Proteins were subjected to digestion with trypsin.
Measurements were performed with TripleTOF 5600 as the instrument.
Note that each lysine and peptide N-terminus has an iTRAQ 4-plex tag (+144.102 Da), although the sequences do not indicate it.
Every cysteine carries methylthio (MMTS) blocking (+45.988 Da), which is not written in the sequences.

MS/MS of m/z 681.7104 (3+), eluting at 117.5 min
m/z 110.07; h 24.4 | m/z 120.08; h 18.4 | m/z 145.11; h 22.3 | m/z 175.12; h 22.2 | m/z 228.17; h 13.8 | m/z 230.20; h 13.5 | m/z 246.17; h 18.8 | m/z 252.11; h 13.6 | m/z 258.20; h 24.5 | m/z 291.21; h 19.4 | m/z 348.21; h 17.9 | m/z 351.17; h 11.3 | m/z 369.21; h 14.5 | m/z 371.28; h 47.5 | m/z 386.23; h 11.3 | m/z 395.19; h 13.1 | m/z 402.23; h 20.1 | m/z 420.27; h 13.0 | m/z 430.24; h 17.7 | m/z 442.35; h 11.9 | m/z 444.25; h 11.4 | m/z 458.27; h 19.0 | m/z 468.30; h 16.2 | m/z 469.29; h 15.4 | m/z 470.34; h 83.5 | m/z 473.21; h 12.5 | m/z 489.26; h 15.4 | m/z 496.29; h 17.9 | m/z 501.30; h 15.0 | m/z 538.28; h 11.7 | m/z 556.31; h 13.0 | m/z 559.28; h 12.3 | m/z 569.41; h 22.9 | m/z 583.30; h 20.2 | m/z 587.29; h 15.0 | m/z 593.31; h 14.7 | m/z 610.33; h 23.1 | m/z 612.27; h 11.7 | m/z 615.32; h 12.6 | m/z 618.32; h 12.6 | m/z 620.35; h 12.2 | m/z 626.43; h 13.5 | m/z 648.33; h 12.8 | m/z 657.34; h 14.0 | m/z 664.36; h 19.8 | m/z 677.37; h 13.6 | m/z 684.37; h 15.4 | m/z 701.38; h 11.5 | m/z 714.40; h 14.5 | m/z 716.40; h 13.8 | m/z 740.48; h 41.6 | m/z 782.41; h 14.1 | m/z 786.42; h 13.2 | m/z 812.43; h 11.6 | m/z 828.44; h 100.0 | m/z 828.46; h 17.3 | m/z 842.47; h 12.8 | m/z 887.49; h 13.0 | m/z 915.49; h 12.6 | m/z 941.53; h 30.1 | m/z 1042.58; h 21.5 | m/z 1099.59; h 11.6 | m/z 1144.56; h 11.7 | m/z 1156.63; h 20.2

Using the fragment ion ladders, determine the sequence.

Precursor m/z 681.7104, charge 3+, neutral mass 2042.109 Da.

Start at 19.018 (water plus a proton) and follow the y series from the C-terminus:
y1 175.12: +156.10 = R
y(n) 496.29: +321.17 = an unresolved gap
y(n) 610.33: +114.04 = N
y(n) 828.44: +218.11 = tentatively A + F, order unknown
y(n) 941.53: +113.09 = L/I
y(n) 1042.58: +101.05 = T
y(n) 1099.59: +57.01 = G
Interval from the last y ion to the full peptide (MH+): 943.53 = an unresolved gap

b series, N-terminal end first, starting from the mass of a proton (1.007):
b1 258.20: +257.19 = L/I with the terminal +144.10
b2 371.28: +113.08 = L/I
b3 470.34: +99.06 = V
b4 569.41: +99.07 = V
b5 626.43: +57.02 = G
b(n) 740.48: +114.05 = possibly N, or G + G

Between the cleavages of b 740.48 and y 1099.59, by the precursor mass: 204.05 = tentatively G + M(+15.99), order unknown

These singly charged ions give only part of the sequence: LLVVG[gap 114.05][gap 204.05]GTL[gap 218.11]N[gap 321.17]R. L is written for L/I.

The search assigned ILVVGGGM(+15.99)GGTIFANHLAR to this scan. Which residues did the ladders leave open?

GG weighs 114.043, for the gap of 114.05.
M(+15.99)G weighs 204.057, for the gap of 204.05.
FA weighs 218.106, for the gap of 218.11.
HLA weighs 321.180, for the gap of 321.17.
Peptide mass: 2042.122 Da (calculated).

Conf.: firm
Ion assignments: immonium H 110.07, immonium F 120.08, tag ion 145.11, y1 175.12, a1 230.20, internal NH 252.11, b1 258.20, b2 371.28, a3 442.35, b3 470.34, y4 496.29, b4 569.41, y5-NH3 593.31, y5 610.33, b5 626.43, y6-NH3 664.36, b7 740.48, y7 828.44, y8 941.53, y9 1042.58, y10 1099.59, y11 1156.63